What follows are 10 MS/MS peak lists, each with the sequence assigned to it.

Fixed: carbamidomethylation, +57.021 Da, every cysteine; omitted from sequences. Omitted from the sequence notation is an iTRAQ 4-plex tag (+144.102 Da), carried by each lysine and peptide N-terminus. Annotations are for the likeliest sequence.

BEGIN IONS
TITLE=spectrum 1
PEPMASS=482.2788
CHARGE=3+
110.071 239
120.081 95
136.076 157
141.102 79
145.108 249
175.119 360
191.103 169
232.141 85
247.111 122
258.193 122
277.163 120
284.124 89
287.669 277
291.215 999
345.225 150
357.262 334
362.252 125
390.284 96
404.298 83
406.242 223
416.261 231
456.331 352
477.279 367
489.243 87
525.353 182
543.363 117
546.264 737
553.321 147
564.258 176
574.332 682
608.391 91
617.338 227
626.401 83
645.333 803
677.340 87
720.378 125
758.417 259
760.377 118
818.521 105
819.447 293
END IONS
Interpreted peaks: 291.22 = y1; 645.33 = b5; 546.26 = b4; 574.33 = y4; 477.28 = y3; 287.67 = y4++; 758.42 = b6; 145.11 = whole tag; 617.34 = a5; 406.24 = y2; 284.12 = internal PAD; 489.24 = b3; 232.14 = a1
What it could be:
#1 DTQGVLIPADK (99%)
Residues the ladder does not order: D1-Q3

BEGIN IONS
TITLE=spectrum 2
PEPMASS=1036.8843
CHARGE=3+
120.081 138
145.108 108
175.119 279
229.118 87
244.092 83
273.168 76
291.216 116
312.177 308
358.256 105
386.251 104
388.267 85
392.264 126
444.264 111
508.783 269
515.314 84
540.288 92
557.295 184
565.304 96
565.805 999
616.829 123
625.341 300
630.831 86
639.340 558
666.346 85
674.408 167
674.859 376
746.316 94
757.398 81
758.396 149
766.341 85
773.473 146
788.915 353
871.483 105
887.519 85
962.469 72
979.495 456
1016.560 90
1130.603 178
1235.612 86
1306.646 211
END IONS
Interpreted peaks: 565.81 = b7++; 639.34 = b8++; 979.50 = y8; 674.86 = b9++; 788.92 = b11++; 312.18 = y2; 175.12 = y1; 508.78 = b6++; 1306.65 = y11; 557.30 = b7-NH3++; 1130.60 = b7; 674.41 = b3; 758.40 = y13-NH3++; 773.47 = b4; 120.08 = Imm-F; 444.26 = b5++; 145.11 = whole tag; 540.29 = y4; 1016.56 = b6; 229.12 = internal EV; 1235.61 = y10; 630.83 = b8-NH3++; 666.35 = b9-NH3++; 766.34 = y6-NH3; 887.52 = b5; 244.09 = internal NE; 273.17 = b1; 962.47 = y8-NH3
What it could be:
#1 QKEVNENFAIDLIAQQPVNEVEHR (99%)
Residues the ladder does not order: K2-E3, I10-D11, P17-E20, V21-E22

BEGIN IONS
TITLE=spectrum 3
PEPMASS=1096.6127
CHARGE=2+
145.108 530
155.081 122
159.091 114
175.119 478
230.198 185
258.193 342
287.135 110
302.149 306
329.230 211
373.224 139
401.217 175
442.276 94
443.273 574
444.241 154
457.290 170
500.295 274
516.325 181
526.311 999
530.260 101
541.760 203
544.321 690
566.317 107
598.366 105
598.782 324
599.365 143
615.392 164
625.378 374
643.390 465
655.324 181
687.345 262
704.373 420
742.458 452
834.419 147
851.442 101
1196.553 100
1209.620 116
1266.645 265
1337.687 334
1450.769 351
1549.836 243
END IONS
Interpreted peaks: 526.31 = b4-H2O; 544.32 = b4; 443.27 = b3; 145.11 = whole tag; 175.12 = y1; 643.39 = b5; 742.46 = b6; 704.37 = y6; 625.38 = b5-H2O; 1450.77 = y14; 258.19 = b1; 1337.69 = y13; 302.15 = internal FPG; 1266.65 = y12; 687.35 = y6-NH3; 1549.84 = y15; 329.23 = b2; 230.20 = a1; 516.33 = a4; 401.22 = internal PGFV; 615.39 = a5; 834.42 = y7-NH3; 155.08 = internal PG; 1209.62 = y11; 287.14 = y2-NH3; 530.26 = internal PGFVE; 851.44 = y7
What it could be:
#1 LANTVVLAGGSTLFPGFVER (99%)
Residues the ladder does not order: G10-L13, P15-E19

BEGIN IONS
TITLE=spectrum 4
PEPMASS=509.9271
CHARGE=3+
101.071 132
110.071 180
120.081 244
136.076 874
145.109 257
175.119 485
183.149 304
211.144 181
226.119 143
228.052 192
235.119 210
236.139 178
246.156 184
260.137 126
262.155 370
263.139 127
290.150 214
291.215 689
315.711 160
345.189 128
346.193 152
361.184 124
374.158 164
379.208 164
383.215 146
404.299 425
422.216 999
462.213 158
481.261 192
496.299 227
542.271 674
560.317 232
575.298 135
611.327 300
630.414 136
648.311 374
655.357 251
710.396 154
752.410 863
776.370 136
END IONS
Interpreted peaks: 422.22 = b2; 136.08 = Imm-Y; 752.41 = y6; 542.27 = y4; 175.12 = y1; 648.31 = b4; 183.15 = internal PI-CO; 145.11 = whole tag; 655.36 = y5; 120.08 = Imm-F; 211.14 = internal PI; 379.21 = y3; 226.12 = internal QP; 776.37 = b5; 101.07 = Imm-Q
What it could be:
#1 YNPEQPIYFGR (99%)
Residues the ladder does not order: Y1-N2, P3-E4, F9-G10

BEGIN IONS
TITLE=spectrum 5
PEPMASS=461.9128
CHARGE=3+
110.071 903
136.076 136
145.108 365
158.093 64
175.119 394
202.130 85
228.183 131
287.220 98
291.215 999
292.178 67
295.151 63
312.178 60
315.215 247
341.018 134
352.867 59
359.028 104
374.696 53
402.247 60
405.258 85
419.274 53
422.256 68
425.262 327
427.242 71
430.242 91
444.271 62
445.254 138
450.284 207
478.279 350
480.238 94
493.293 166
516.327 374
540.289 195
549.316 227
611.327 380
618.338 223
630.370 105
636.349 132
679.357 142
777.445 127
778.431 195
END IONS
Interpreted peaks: 110.07 = Imm-H; 175.12 = y1; 611.33 = y5; 145.11 = whole tag; 478.28 = b3; 425.26 = y3; 315.22 = b2; 549.32 = b4; 618.34 = b5-H2O; 450.28 = a3; 540.29 = y4; 136.08 = Imm-Y; 636.35 = b5; 287.22 = a2; 480.24 = b8++; 202.13 = b1; 158.09 = y1-NH3; 295.15 = y2-NH3; 312.18 = y2; 374.70 = y6++
What it could be:
#1 GLYASHADLHR (99%)
Residues the ladder does not order: none

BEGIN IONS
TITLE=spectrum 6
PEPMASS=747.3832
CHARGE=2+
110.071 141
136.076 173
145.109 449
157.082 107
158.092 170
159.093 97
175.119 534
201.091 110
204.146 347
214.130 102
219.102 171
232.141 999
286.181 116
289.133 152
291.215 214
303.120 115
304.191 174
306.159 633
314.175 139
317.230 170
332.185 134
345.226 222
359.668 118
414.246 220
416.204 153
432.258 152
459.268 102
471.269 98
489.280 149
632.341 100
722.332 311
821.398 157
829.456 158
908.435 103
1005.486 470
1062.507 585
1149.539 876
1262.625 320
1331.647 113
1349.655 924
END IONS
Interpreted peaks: 232.14 = b1; 1149.54 = y11; 306.16 = y2; 1062.51 = y10; 175.12 = y1; 1005.49 = y9; 145.11 = whole tag; 204.15 = a1; 1262.63 = y12; 722.33 = y6; 345.23 = b2; 414.25 = b3-H2O; 317.23 = a2; 158.09 = y1-NH3; 829.46 = b8; 821.40 = y7; 432.26 = b3; 289.13 = y2-NH3; 489.28 = b4; 908.44 = y8; 471.27 = b4-H2O
What it could be:
#1 SISGPSVGVMEMR (99%)
Residues the ladder does not order: V9-E11

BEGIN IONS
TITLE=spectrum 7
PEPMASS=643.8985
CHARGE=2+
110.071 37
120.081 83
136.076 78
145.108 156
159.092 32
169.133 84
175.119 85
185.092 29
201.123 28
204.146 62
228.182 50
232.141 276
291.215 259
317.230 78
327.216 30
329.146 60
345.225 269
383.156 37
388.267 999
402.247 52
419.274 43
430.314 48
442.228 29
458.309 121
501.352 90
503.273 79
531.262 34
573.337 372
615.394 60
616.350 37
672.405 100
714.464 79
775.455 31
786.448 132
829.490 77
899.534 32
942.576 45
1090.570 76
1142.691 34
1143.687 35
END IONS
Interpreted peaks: 388.27 = y2; 573.34 = b4; 232.14 = b1; 345.23 = b2; 291.22 = y1; 145.11 = whole tag; 786.45 = b6; 458.31 = b3; 672.41 = b5; 501.35 = y3; 714.46 = y5; 317.23 = a2; 829.49 = y6; 204.15 = a1; 329.15 = internal DVN; 615.39 = y4; 430.31 = a3; 942.58 = y7; 899.53 = b7; 327.22 = b2-H2O; 442.23 = internal IDVN
What it could be:
#1 SIIDVNLPK (99%)
Residues the ladder does not order: none

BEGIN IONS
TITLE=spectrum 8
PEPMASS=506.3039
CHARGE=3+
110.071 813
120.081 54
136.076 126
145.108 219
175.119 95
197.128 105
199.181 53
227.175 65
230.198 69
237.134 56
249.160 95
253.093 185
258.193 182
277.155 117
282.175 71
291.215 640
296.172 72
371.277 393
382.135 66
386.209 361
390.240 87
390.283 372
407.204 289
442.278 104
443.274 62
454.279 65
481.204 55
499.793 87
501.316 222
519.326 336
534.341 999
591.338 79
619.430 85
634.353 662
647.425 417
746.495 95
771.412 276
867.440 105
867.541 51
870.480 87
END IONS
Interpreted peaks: 534.34 = b3; 110.07 = Imm-H; 634.35 = y4; 291.22 = y1; 647.43 = b4; 371.28 = b2; 390.28 = y2; 386.21 = y5++; 519.33 = y3; 771.41 = y5; 501.32 = y3-H2O; 145.11 = whole tag; 253.09 = internal HD; 258.19 = b1; 136.08 = Imm-Y; 277.16 = internal IY; 442.28 = b6++; 746.50 = b5; 249.16 = internal IY-CO; 499.79 = b7++; 390.24 = internal IYI; 870.48 = y6; 619.43 = a4; 230.20 = a1; 382.14 = internal HDE; 237.13 = internal VH; 481.20 = internal VHDE
What it could be:
#1 IIYIVHDEVK (99%)
Residues the ladder does not order: none

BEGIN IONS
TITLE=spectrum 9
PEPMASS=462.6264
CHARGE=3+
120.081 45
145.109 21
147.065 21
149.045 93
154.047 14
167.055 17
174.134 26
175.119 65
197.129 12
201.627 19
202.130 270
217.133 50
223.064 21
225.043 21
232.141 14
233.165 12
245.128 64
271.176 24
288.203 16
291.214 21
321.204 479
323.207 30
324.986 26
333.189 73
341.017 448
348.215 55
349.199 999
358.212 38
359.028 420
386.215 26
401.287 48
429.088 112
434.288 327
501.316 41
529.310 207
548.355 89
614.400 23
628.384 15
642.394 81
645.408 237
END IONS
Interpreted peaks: 645.41 = y5; 529.31 = b4; 548.36 = y4; 642.39 = b5; 333.19 = b2; 175.12 = y1; 401.29 = y3; 120.08 = Imm-F; 501.32 = a4; 358.21 = internal PFL; 323.21 = y5++; 271.18 = y2-NH3; 614.40 = a5; 145.11 = whole tag; 288.20 = y2; 628.38 = y5-NH3; 232.14 = b1
What it could be:
#1 STPVLVPFLLR (99%)
Residues the ladder does not order: P3-V4

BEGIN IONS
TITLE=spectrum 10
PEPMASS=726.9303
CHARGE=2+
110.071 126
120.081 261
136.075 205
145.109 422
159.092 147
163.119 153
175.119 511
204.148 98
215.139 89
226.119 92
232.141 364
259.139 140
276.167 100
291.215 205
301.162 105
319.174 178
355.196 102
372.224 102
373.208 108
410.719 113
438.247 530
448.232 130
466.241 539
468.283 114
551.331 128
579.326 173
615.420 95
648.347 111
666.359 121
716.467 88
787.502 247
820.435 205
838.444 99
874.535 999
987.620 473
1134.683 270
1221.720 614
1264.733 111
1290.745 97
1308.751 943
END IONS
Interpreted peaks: 874.54 = y8; 1221.72 = y11; 466.24 = b3; 438.25 = a3; 175.12 = y1; 987.62 = y9; 145.11 = whole tag; 232.14 = b1; 1134.68 = y10; 120.08 = Imm-F; 787.50 = y7; 820.44 = b7-H2O; 319.17 = b2; 579.33 = b4; 259.14 = y2-NH3; 448.23 = b3-H2O; 551.33 = a4; 666.36 = b5; 648.35 = b5-H2O; 373.21 = internal LSAT; 301.16 = b2-H2O; 372.22 = y3-NH3; 276.17 = y2; 838.44 = b7; 204.15 = a1; 615.42 = y5; 215.14 = internal TI; 716.47 = y6
What it could be:
#1 SSFLSATILLTR (99%)
Residues the ladder does not order: none

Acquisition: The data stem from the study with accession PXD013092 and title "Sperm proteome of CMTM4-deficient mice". The sample material stems from Mus musculus. Sample conditions: material: sperm; itraq mix: Cmtm4 knockout and wild type. Protease used: trypsin. What were the spectra measured on? Q Exactive.